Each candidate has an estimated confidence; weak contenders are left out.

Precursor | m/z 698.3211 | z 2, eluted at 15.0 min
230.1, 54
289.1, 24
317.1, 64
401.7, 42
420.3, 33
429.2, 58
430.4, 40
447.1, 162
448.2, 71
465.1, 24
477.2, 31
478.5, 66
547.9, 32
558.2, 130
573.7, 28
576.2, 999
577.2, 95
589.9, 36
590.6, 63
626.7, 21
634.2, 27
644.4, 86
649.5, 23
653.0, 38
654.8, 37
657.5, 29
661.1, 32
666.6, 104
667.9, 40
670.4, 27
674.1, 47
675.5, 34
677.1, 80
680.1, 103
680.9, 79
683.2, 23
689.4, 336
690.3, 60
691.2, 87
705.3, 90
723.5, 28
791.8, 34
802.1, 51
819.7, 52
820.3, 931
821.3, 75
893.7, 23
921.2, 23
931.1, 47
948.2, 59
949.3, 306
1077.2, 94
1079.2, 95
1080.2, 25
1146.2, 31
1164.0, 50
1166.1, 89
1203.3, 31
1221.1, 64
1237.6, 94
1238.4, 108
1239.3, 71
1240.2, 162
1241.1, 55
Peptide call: [+229.1629]-SMQEDEQSGR
Conf.: firm
Alternatives: none
Explained intensity: 59%; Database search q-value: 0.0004; Protein: Vesicle-trafficking protein SEC22b (Sec22b, O08547); Protein positions: 19-28; Species: Mus musculus; Measured neutral mass: 1394.628 Da; Peptide ends: one end was not made by the enzyme
Identified fragments: y_5 or b_3 (576.2); y_7 (820.3); precursor-H2O^2 (689.4); b_6 (949.3); y_4 (447.1); b_3-H2O or y_5-H2O (558.2); y_9 (1079.2); b_4 (705.3); y_6 (691.2); y_7+i (821.3); b_2 (448.2); b_1 (317.1); y_8 (948.2); y_4-H2O (429.2); y_6-NH3 (674.1); a_2 (420.3); y_9+i (1080.2)

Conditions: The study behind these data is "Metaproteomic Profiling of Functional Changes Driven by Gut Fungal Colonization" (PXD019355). Species: Mus musculus. Recorded for this sample: material: jejunal tissue. The peptides come from proteins digested with trypsin. Instrument: Orbitrap Fusion Lumos, CID. Expect fragment mass errors of up to 0.5 m/z.